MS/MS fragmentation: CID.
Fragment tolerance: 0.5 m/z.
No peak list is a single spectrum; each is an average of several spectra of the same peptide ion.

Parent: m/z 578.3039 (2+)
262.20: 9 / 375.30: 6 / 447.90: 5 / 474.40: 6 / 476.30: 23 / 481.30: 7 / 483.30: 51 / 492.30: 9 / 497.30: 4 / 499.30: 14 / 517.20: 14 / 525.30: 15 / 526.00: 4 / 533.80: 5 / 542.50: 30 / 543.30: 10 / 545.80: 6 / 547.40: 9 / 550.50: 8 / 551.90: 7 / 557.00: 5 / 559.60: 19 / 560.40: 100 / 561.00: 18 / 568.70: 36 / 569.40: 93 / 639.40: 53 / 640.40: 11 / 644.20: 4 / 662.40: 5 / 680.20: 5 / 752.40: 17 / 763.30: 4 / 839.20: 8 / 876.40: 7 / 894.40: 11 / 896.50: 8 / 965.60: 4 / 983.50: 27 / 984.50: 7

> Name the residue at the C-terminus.
Arginine, written R.

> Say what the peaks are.
262.20 y2 +SR
375.30 y3 +I
476.30 y4 +T
639.40 y5 +Y
752.40 y6 +I
896.50 y8 +GS
983.50 y9 +S
492.30 y9++
517.20 b6
680.20 b7 +Y
894.40 b9 +TI
965.60 y9-H2O
483.30 y9-H2O++
533.80 y10-H2O++
499.30 b6-H2O
662.40 b7-H2O
763.30 b8-H2O
876.40 b9-H2O
569.40 precursor-H2O++
640.40 y5 iso1
984.50 y9 iso1

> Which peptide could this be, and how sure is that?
{"ATSGSIYTISR": 0.99}

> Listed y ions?
y2, y3, y4, y5, y6, y8 and y9.

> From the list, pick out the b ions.
b6, b7 and b9.

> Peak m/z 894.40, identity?
m/z 894.40 is identified as b9, representing the first 9 residues (ATSGSIYTI), charge 1+.